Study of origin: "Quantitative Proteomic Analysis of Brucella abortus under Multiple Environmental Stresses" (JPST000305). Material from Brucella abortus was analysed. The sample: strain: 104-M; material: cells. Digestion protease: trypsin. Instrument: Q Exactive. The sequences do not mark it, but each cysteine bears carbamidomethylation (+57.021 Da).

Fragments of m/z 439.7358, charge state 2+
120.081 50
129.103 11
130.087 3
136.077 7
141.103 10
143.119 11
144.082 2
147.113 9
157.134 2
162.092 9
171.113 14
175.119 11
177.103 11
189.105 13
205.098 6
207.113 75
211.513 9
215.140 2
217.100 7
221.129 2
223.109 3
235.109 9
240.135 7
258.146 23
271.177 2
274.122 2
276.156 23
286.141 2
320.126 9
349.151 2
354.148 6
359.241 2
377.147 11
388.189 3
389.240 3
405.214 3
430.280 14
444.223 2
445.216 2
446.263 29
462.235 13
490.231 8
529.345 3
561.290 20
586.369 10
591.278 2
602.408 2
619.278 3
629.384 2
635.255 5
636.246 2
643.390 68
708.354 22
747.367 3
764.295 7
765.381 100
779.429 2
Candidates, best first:
- IGFDGIEK, probability 99%
Mods: none
Monoisotopic mass: 877.4545 Da
Error: +2.9 ppm
Explained intensity: 55%
Cleavages seen: 7 of 7
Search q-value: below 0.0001
Protein's organism: Brucella abortus
Residues whose order the peaks leave open: none
What each peak is:
765.381 y7
120.081 Imm-F
446.263 y4
258.146 y2-H2O
276.156 y2
708.354 y6
561.290 y5
171.113 b2
462.235 a5
143.119 a2
377.147 int. GFDG
177.103 int. GF-CO
129.103 y1-H2O
147.113 y1
320.126 int. GFD
490.231 b5
205.098 int. GF
389.240 y3
130.087 y1-NH3
747.367 y7-H2O
286.141 int. DGI
Likely co-fragmented peptide: SFGGVAALR/2 at m/z 439.25, with y1 175.119, b2 235.109, b4 349.151, y3 359.241, y4 430.280, y5 529.345, y6 586.369, y7 643.390